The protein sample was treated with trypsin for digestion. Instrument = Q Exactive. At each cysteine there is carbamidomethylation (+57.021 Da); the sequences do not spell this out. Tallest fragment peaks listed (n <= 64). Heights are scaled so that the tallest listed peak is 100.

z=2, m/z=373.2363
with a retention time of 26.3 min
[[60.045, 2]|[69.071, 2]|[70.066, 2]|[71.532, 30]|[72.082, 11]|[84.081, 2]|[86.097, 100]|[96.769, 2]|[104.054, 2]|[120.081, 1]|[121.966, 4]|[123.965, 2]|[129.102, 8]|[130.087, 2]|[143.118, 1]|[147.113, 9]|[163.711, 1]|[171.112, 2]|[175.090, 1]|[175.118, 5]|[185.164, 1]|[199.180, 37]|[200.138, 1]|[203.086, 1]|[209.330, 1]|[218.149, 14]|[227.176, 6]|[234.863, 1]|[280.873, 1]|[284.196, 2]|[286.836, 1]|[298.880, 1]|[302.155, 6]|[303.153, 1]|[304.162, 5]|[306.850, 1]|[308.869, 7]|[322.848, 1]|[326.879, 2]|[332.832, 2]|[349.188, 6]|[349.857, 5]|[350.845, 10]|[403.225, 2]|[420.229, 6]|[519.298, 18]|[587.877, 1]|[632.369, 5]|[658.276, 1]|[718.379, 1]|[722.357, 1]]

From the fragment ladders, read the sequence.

The precursor appears at m/z 373.2363 with charge 2+; its neutral mass is 744.458 Da.

Beginning at water plus a proton (19.018), read the y ions from the C-terminus:
y1 147.113: +128.095 = K
y2 218.149: +71.036 = A
y3 349.188: +131.039 = M
y4 420.229: +71.041 = A
y5 519.298: +99.069 = V
y6 632.369: +113.071 = L/I
Difference between MH+ and the last y ion: 113.10 = L/I

Spectrum assigned to IIVAMAK (calc. 744.457 Da). The steps do not tell L from I, so the letters chosen there are not shown by the ladders.

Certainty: high
Assigned peaks:
* 147.113 = y1
* 218.149 = y2
* 349.188 = y3
* 420.229 = y4
* 519.298 = y5
* 632.369 = y6
* 227.176 = b2
* 129.102 = y1-H2O
* 130.087 = y1-NH3
* 200.138 = y2-H2O
* 199.180 = a2
* 143.118 = int. VA-CO
* 171.112 = int. VA
* 175.090 = int. AM-CO
* 203.086 = int. AM
* 284.196 = int. IVA
* 302.155 = int. VAM
* 72.082 = immonium V
* 84.081 = immonium K-NH3
* 86.097 = immonium L/I
* 104.054 = immonium M